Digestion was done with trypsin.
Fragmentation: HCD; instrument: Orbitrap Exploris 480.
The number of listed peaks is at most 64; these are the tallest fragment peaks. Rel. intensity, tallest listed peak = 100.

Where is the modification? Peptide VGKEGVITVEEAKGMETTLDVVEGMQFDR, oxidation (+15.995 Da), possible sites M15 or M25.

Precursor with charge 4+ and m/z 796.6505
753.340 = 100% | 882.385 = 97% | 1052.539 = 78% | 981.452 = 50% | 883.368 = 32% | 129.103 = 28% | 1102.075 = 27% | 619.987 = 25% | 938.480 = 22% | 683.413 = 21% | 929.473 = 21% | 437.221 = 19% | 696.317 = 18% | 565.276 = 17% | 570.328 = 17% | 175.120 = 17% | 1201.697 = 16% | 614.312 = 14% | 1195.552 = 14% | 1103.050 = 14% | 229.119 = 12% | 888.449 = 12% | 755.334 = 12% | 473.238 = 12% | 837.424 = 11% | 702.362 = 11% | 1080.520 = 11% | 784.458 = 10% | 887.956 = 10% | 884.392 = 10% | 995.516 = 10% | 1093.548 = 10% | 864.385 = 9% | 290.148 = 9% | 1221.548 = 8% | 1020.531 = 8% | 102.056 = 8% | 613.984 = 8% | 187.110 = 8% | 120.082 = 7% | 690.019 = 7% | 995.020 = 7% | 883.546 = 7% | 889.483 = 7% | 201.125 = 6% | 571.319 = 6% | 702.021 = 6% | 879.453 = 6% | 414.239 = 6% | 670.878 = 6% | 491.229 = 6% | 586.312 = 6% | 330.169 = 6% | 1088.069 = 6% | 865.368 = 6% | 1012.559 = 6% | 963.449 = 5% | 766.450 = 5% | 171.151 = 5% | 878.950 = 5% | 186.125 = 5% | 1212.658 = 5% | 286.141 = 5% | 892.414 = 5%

The site is M15: VGKEGVITVEEAKGM(+15.99)ETTLDVVEGMQFDR. With the modification on M15 there is a fit to y6 at 753.340, y7 at 882.385 and b20 2+ at 1052.539; with it on M25 there is not.

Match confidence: 99%
Labelled peaks: 102.056 is immonium E, 120.082 is immonium F, 129.103 is a2, 175.120 is y1, 186.125 is int. GK, 201.125 is int. TV, 229.119 is int. VE, 286.141 is int. EGV, 290.148 is y2, 330.169 is int. TVE, 414.239 is b4, 437.221 is y3, 491.229 is y8 2+, 565.276 is y4, 570.328 is b6, 571.319 is b11 2+, 670.878 is b13 2+, 683.413 is b7, 696.317 is y5, 702.021 is b20 3+, 702.362 is b20 3+ M+1, 753.340 is y6, 766.450 is b8-H2O, 784.458 is b8, 837.424 is b16 2+, 878.950 is b17-H2O 2+, 879.453 is b17-H2O 2+ M+1, 882.385 is y7, 887.956 is b17 2+, 929.473 is b18-H2O 2+, 938.480 is b18 2+, 963.449 is y8-H2O, 981.452 is y8, 995.020 is b19 2+, 995.516 is b19 2+ M+1, 1052.539 is b20 2+, 1080.520 is y9, 1093.548 is b21-NH3 2+, 1102.075 is b21 2+, 1195.552 is y10, 1212.658 is b12